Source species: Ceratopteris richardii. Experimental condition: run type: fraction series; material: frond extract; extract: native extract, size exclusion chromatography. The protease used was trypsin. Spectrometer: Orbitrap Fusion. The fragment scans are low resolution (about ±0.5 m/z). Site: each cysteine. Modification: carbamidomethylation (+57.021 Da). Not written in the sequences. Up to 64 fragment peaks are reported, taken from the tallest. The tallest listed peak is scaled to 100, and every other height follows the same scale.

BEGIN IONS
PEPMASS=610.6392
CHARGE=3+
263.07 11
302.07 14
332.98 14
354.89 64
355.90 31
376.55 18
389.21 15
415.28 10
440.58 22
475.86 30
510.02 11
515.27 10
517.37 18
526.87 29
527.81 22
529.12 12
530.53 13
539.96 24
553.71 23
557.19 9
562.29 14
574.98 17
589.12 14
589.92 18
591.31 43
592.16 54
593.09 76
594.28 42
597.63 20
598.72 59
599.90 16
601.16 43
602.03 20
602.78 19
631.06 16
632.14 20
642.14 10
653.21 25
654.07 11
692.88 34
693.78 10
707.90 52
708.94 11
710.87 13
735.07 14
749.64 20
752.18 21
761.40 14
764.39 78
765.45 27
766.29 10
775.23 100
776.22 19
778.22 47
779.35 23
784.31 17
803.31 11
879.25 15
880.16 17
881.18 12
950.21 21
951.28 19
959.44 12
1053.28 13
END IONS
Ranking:
#1 YVENFVQATFNALGEK	0.99
Modified residues: none
Formula: C84H124N20O26
Monoisotopic mass: 1828.8996 Da
Bonds covered: 9 of 15
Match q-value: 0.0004
Protein: phosphoglucomutase (alpha-D-glucose-1,6-bisphosphate-dependent) (KP509_27G009600, A0A8T2RF79)
Species: Ceratopteris richardii
Order not fixed by the main ion series: Y1-V2, E3-F5, N11-A12, G14-K16
Identified fragments:
  778.22 y7
  591.31 b10-H2O++
  692.88 b12++
  475.86 y9++
  526.87 b9++
  653.21 b5
  539.96 y10++
  779.35 y7 13C
  440.58 y8++ or b7++
  950.21 y9
  752.18 b6
  784.31 y14++
  880.16 b7
  631.06 y6
  879.25 y8
  332.98 y3
  589.12 y11++
  881.18 b7 13C
  263.07 b2
  654.07 b5 13C